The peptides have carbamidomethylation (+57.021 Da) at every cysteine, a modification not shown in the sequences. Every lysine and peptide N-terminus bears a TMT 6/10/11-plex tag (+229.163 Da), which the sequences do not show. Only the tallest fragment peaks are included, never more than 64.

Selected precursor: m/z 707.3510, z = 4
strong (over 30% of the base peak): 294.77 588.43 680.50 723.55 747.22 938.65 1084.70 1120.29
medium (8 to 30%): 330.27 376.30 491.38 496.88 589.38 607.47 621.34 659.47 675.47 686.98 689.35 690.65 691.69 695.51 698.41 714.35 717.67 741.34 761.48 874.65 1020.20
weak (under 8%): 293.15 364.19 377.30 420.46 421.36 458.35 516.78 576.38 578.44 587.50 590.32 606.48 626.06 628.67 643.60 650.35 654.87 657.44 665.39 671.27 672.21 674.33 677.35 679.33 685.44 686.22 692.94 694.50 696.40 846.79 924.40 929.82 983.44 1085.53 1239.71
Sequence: TLAQAM[+15.9949]MYTQHPEQYEAPDK
Conf.: medium
Alternative assignments: TLAQAMM[+15.9949]YTQHPEQYEAPDK (very low)
Protein: Transportin-2 (TNPO2, O14787); Observed mass: 2825.375 Da
Assigned peaks (top candidate): 376.30 -> y1; 491.38 -> y2; 588.43 -> y3; 294.77 -> y3²⁺; 659.47 -> y4; 330.27 -> y4²⁺; 983.44 -> y14²⁺; 643.60 -> b4; 714.35 -> b5; 496.88 -> b7²⁺; 761.48 -> b11²⁺; 874.65 -> b13²⁺; 938.65 -> b14²⁺; 1020.20 -> b15²⁺; 1084.70 -> b16²⁺; 1120.29 -> b17²⁺; 377.30 -> y1 13C; 589.38 -> y3 13C

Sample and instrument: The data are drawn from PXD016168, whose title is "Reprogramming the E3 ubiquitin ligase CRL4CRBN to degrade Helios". Source organism: Homo sapiens. Experimental condition: run type: fraction series; strain: Jurkat; material: cells; health: T-cell acute lymphoblastic leukemia cell line; time: 4 hours; tmt channels: vehicle (DMSO) x3, ALV1 1 µM, ALV2 1 µM; fraction: 13. The digesting enzyme was trypsin. Spectra were acquired by CID fragmentation; the instrument was Orbitrap Fusion Lumos. Fragment m/z values are accurate only to about 0.5.